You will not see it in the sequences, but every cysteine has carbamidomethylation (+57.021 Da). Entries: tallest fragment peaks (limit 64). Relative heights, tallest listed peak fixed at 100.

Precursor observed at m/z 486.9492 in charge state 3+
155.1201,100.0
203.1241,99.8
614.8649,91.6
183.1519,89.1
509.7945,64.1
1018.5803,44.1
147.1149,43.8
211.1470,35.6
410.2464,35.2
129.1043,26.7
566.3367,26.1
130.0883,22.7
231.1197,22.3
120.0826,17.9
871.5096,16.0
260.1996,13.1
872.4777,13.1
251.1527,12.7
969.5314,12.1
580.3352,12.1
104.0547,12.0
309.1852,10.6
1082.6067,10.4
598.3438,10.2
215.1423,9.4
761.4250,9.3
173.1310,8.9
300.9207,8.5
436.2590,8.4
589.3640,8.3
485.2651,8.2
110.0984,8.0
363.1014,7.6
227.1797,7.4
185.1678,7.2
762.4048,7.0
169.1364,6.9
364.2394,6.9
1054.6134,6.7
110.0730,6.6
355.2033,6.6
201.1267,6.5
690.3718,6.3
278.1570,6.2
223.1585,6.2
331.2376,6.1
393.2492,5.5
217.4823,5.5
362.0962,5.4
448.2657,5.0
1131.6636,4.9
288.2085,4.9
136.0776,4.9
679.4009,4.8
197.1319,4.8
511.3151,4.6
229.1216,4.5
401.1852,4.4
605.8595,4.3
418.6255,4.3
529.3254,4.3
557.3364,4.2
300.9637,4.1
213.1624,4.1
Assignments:
* 104.0547 = immonium M
* 120.0826 = immonium F
* 129.1043 = y1-H2O
* 130.0883 = y1-NH3
* 147.1149 = y1
* 183.1519 = PI-CO internal
* 203.1241 = a2
* 211.1470 = PI internal
* 231.1197 = b2
* 260.1996 = y2
* 331.2376 = y3
* 410.2464 = y11+++
* 436.2590 = y8++
* 509.7945 = y9++
* 557.3364 = y5
* 566.3367 = y10++
* 605.8595 = y11-H2O++
* 614.8649 = y11++
* 871.5096 = y8
* 1018.5803 = y9
* 1131.6636 = y10
Candidates, best first: {"VMPIFGTRPEAIK": 0.99}
Modifications: none
Theoretical neutral mass: 1457.8065 Da
Error: +13.2 ppm
Backbone bonds with an ion: 8 of 12
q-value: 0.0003
Observed mass: 1457.826 Da

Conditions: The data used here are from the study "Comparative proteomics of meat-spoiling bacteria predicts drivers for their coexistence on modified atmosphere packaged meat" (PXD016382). Digested with trypsin. Precursors were fragmented using HCD; instrument: Q Exactive HF-X.